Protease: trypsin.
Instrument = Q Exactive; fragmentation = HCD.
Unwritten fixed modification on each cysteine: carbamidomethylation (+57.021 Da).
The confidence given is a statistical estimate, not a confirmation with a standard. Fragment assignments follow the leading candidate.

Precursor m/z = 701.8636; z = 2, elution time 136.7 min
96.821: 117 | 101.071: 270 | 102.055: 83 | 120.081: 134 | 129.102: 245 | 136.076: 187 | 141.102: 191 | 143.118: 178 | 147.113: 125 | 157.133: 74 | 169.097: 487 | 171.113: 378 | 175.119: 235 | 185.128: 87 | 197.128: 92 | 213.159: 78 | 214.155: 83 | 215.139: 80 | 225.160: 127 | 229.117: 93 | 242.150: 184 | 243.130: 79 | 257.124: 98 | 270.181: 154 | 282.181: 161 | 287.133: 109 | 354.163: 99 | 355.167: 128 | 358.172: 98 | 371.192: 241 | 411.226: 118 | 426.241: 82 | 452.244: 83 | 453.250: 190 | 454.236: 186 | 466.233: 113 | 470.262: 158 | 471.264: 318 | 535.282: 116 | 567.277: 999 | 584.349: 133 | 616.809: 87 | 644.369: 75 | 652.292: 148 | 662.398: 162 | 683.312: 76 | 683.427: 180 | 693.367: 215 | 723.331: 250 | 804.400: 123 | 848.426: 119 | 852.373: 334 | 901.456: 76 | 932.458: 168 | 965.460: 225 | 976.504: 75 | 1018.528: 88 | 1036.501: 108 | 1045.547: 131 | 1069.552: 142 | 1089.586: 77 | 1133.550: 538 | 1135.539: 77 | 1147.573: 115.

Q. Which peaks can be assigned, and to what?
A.
* 147.11 = y(1)
* 466.23 = y(4)
* 652.29 = y(6)
* 723.33 = y(7)
* 852.37 = y(8)
* 965.46 = y(9)
* 1036.50 = y(10)
* 1133.55 = y(11)
* 567.28 = y(11)^2
* 616.81 = y(12)^2
* 171.11 = b(2)
* 270.18 = b(3)
* 129.10 = y(1)-H2O
* 901.46 = y(9)-CH4SO
* 1069.55 = y(11)-CH4SO
* 535.28 = y(11)-CH4SO^2
* 143.12 = a(2)
* 282.18 = internal PAI
* 411.23 = internal PAIE
* 102.06 = imm E

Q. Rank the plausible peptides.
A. GLVPAIEAADAM[+15.9949]TK [0.90]
Apparently also in the isolation window: TGQALQCLDQLR, charge 2, m/z 701.86; its peaks: y(1) 175.12, b(3) 287.13, b(4) 358.17, y(5) 644.37, y(6) 804.40, y(7) 932.46, y(8) 1045.55